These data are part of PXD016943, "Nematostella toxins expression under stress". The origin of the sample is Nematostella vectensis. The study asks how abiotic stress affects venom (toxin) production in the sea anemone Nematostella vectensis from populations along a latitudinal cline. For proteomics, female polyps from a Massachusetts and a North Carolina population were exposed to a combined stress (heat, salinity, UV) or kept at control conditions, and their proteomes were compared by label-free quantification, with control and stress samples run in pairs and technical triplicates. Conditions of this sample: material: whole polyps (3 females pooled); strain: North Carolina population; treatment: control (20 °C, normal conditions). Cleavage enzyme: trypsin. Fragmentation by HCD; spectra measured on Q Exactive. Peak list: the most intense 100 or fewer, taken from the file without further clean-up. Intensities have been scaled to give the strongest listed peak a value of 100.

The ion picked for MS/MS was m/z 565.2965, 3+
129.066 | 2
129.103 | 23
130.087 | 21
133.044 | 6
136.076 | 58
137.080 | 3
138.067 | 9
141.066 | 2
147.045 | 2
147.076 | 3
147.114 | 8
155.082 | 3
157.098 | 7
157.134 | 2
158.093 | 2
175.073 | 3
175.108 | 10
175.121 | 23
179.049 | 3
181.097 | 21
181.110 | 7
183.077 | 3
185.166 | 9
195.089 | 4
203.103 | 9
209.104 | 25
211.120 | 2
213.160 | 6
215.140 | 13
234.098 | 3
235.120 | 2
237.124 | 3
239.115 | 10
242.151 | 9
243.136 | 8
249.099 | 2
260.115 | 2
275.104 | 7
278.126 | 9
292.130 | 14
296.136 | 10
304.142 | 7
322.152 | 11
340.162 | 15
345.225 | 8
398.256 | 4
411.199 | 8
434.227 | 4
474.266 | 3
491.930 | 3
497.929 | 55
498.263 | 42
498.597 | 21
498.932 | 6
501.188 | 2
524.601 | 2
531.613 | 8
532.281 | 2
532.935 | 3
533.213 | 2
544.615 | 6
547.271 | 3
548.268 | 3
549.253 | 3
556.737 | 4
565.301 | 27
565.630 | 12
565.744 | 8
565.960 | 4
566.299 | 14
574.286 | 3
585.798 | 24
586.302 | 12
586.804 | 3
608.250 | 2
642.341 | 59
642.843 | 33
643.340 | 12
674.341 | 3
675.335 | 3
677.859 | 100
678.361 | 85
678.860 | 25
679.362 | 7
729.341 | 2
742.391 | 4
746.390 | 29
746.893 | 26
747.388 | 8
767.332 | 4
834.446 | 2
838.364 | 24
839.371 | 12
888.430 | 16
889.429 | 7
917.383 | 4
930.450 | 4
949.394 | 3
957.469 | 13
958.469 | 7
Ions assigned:
ion	m/z
y1 +R	175.121
y3 +VA	345.225
y4 +E	474.266
y6 +AE	674.341
y9 +PGE	957.469
y11^2 +GR	585.798
y12^2 +L	642.341
y13^2 +A	677.859
y14^2 +H	746.390
y14^3	497.929
y15^3 +T	531.613
b2 +TT	203.103
b3 +H	340.162
b4 +A	411.199
b13^2	675.335
y1-17	158.093
b3-18	322.152
a2	175.108
ALG internal	242.151
y14^3 isotope	498.263
y14^3 2nd isotope	498.597
y14^3 3rd isotope	498.932
y11^2 isotope	586.302
y11^2 2nd isotope	586.804
y12^2 isotope	642.843
y12^2 2nd isotope	643.340
y13^2 isotope	678.361
y13^2 2nd isotope	678.860
y13^2 3rd isotope	679.362
y14^2 isotope	746.893
y14^2 2nd isotope	747.388
y9 isotope	958.469
Putative IDs: {"TTHALGRPGEAEEVAR": 0.99}
Modifications: none
Formula: C70H116N24O25
Explained intensity: 57%
Source protein: Ketoreductase domain-containing protein (NEMVEDRAFT_v1g96329, A7RWS5)
Observed mass: 1692.868 Da